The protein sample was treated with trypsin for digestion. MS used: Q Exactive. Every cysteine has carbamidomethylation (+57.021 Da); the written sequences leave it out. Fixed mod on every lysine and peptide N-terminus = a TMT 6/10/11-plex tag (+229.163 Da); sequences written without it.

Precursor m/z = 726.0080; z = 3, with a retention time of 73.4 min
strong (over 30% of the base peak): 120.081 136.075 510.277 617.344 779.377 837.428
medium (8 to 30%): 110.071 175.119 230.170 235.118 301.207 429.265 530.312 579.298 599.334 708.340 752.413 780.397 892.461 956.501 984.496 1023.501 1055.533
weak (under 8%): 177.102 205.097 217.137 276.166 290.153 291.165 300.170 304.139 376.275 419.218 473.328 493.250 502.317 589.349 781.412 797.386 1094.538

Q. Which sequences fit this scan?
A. AQTSYGFAMLAES[Phospho]PHTR [99%]

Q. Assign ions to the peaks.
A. [(175.119, "y1 +R"), (276.166, "y2 +T"), (510.277, "y4 +PH"), (301.207, "b1 +A"), (429.265, "b2 +Q"), (530.312, "b3 +T"), (617.344, "b4 +S"), (837.428, "b6 +YG"), (984.496, "b7 +F"), (1055.533, "b8 +A"), (493.250, "y4-NH3"), (579.298, "y5-H3PO4"), (290.153, "y5-H3PO4++"), (708.340, "y6-H3PO4"), (779.377, "y7-H3PO4"), (892.461, "y8-H3PO4"), (1023.501, "y9-H3PO4"), (1094.538, "y10-H3PO4"), (599.334, "b4-H2O"), (502.317, "a3"), (589.349, "a4"), (956.501, "a7"), (177.102, "int(GF-CO)"), (205.097, "int(GF)"), (235.118, "int(PH)"), (110.071, "Imm-H"), (120.081, "Imm-F"), (136.075, "Imm-Y"), (230.170, "whole tag")]

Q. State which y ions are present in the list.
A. y1, y2 and y4.

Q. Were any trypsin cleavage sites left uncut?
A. Count: 0.

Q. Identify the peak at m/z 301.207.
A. Ion: b1. m/z: 301.207. Corresponds to the first residue (A), charge 1+.